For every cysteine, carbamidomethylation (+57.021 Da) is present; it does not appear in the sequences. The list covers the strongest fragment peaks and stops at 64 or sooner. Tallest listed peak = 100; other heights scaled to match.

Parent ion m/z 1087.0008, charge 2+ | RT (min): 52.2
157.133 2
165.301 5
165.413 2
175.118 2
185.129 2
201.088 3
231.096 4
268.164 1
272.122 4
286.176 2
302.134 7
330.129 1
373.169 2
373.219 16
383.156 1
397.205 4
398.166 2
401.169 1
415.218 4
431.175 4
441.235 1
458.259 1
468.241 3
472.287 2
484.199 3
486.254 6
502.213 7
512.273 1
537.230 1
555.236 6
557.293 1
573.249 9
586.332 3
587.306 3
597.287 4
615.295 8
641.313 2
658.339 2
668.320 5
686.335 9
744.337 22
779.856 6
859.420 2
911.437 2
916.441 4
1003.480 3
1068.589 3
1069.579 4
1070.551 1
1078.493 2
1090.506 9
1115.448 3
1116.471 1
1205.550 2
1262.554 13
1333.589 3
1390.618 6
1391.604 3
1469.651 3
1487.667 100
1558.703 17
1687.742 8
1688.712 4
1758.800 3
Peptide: AITEAEAPGAGDSSGGSENVPTR
Conf.: confident, 99%
Molecular formula: C87H141N27O38
Calculated mass: 2171.9931 Da
Precursor error: -2.8 ppm
Share of listed intensity explained: 83%
Backbone bonds with an ion: 18 of 22
Order not fixed by the main ion series: A1-I2, G16-E18, P21-T22
Peak labels: y1 at 175.118, y3 at 373.219, y4 at 472.287, y5 at 586.332, y8 at 859.420, y9 at 916.441, y10 at 1003.480, y11 at 1090.506, y12 at 1205.550, y13 at 1262.554, y14 at 1333.589, y15 at 1390.618, y16 at 1487.667, y16(2+) at 744.337, y17 at 1558.703, y17(2+) at 779.856, y18 at 1687.742, y19 at 1758.800, b2 at 185.129, b3 at 286.176, b4 at 415.218, b5 at 486.254, b6 at 615.295, b7 at 686.335, b10 at 911.437, y16-H2O at 1469.651, b3-H2O at 268.164, b4-H2O at 397.205, b5-H2O at 468.241, b6-H2O at 597.287, b7-H2O at 668.320, a2 at 157.133, a5 at 458.259, a6 at 587.306, a7 at 658.339, p-NH3(2+) at 1078.493, int(EA) at 201.088, int(TE) at 231.096, int(AEA) at 272.122, int(TEA) at 302.134, int(EAE) at 330.129, int(PGAGD) at 398.166, int(EAEA) at 401.169, int(TEAE) at 431.175

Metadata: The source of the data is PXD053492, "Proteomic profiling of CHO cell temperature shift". In terms of species, the sample is from Cricetulus griseus. Experimental condition: strain: CHO-K1 (monoclonal antibody producing); material: cells; medium: SFM-II; treatment: temperature shift to 31 °C. The protease here was trypsin. Tandem mass spectra were obtained on Orbitrap Eclipse by means of HCD fragmentation.